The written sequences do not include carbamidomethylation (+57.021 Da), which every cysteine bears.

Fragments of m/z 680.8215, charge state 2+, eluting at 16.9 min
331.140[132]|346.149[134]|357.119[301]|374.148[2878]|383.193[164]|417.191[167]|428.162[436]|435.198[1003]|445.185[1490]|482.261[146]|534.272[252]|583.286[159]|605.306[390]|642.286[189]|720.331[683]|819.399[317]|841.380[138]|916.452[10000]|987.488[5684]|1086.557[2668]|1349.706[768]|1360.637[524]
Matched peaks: 435.198 y3 | 534.272 y4 | 605.306 y5 | 720.331 y6 | 819.399 y7 | 916.452 y8 | 987.488 y9 | 1086.557 y10 | 374.148 b3 | 445.185 b4 | 417.191 y3-H2O | 357.119 b3-NH3 | 428.162 b4-NH3 | 346.149 a3 | 1360.637 p | 331.140 int(CVA) | 383.193 int(APVD) | 482.261 int(PVDAV) | 642.286 int(PVDAVC)
Proposed peptide: NCVAPVDAVCQK
ID confidence: 0.99
PTMs: only the fixed ones; Calculated mass: 1359.6275 Da; Precursor error: +0.7 ppm; Intensity explained: 96%; From protein: Mucin-like protein (P43SY_001114, A0AAD5LNI3); Residues: 187-198; Neutral mass: 1359.628 Da

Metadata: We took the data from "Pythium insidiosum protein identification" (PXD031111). Biological source: Pythium sp. PV So7. Peptides were produced with trypsin as the protease. Measured on Bruker Daltonics micrOTOF series.